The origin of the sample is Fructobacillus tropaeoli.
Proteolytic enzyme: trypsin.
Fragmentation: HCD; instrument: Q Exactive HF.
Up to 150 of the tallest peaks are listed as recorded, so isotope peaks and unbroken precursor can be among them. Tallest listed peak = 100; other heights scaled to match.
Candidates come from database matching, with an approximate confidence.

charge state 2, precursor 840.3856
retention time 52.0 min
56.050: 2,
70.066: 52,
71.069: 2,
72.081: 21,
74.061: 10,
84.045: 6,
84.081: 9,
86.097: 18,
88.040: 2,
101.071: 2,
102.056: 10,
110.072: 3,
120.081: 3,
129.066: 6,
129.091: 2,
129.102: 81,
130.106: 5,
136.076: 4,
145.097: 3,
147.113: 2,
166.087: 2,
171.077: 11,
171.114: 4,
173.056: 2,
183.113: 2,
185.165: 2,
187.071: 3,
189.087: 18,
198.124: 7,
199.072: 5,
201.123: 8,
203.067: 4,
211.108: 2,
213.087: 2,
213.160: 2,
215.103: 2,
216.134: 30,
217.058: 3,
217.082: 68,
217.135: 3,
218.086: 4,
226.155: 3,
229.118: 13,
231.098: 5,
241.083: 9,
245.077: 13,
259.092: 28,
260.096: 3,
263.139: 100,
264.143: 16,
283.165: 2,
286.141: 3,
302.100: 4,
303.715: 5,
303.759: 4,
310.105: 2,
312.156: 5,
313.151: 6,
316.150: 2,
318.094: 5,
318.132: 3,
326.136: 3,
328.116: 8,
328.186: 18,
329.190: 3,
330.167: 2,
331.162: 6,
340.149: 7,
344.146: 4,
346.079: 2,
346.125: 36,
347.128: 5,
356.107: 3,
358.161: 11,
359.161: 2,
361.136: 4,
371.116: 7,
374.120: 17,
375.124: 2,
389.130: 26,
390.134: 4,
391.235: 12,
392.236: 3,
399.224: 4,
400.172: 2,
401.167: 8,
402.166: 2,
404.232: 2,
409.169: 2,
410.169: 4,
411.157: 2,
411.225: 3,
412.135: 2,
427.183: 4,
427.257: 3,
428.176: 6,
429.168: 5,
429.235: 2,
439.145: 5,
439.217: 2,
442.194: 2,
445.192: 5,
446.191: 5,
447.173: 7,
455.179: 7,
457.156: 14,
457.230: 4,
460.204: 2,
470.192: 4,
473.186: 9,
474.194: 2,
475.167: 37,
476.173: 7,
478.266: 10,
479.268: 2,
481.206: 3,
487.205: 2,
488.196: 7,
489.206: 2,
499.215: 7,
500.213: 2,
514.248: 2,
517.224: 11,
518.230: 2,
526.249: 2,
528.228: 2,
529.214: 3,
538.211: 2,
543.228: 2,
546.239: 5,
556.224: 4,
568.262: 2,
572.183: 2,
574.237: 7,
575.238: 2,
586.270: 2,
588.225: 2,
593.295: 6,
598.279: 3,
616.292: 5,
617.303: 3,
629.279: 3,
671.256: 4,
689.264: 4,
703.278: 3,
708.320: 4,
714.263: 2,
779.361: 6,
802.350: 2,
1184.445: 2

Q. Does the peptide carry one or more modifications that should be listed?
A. None.

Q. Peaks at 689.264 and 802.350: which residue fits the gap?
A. Gap of 113.086 observed, consistent with residue mass 113.084 for leucine or isoleucine (L/I).

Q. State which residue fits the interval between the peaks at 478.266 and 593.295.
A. The difference is 115.029, which corresponds to aspartate (D), residue mass 115.027.

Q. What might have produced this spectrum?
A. TDEEVDLVADDSKPF
Estimated confidence: 99%

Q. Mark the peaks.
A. Imm-P at 70.066 | Imm-P isotope at 71.069 | Imm-V at 72.081 | a1 at 74.061 | Imm-E-18 at 84.045 | Imm-K-17 at 84.081 | Imm-L/I at 86.097 | Imm-D at 88.040 | Imm-E at 102.056 | Imm-F at 120.081 | y1 at 166.087 | internal VA at 171.114 | internal LV-28 at 185.165 | internal AD at 187.071 | a2 at 189.087 | internal SK-18 at 198.124 | b2-18 at 199.072 | internal EV-28 at 201.123 | internal DS at 203.067 | internal EV-18 at 211.108 | internal LV at 213.160 | internal VD at 215.103 | internal SK at 216.134 | b2 at 217.082 | internal SK isotope at 217.135 | b2 isotope at 218.086 | internal KP at 226.155 | internal EV at 229.118 | internal EE-28 at 231.098 | internal EE-18 at 241.083 | internal DE at 245.077 | internal EE at 259.092 | internal EE isotope at 260.096 | y2 at 263.139 | y2 isotope at 264.143 | internal VAD at 286.141 | internal ADD at 302.100 | internal DSK-18 at 313.151 | internal DDS at 318.094 | a3 at 318.132 | internal EVD-18 at 326.136 | b3-18 at 328.116 | internal VDL at 328.186 | internal VDL isotope at 329.190 | internal DSK at 331.162 | internal EEV-18 at 340.149 | internal EVD at 344.146 | b3 at 346.125 | b3 isotope at 347.128 | internal DEE-18 at 356.107 | internal EEV at 358.161 | internal EEV isotope at 359.161 | internal DEE at 374.120 | internal DEE isotope at 375.124 | internal ADDS at 389.130 | internal ADDS isotope at 390.134 | y3 at 391.235 | y3 isotope at 392.236 | internal DLVA at 399.224 | internal VADD at 401.167 | internal VDLV at 427.257 | internal DDSK at 446.191 | a4 at 447.173 | b4-18 at 457.156 | internal EVDL at 457.230 | internal DEEV at 473.186 | b4 at 475.167 | b4 isotope at 476.173 | y4 at 478.266 | y4 isotope at 479.268 | a5 at 546.239 | b5-18 at 556.224 | b5 at 574.237 | b5 isotope at 575.238 | y5 at 593.295 | b6-18 at 671.256 | b6 at 689.264 | y6 at 708.320 | y7 at 779.361 | b7 at 802.350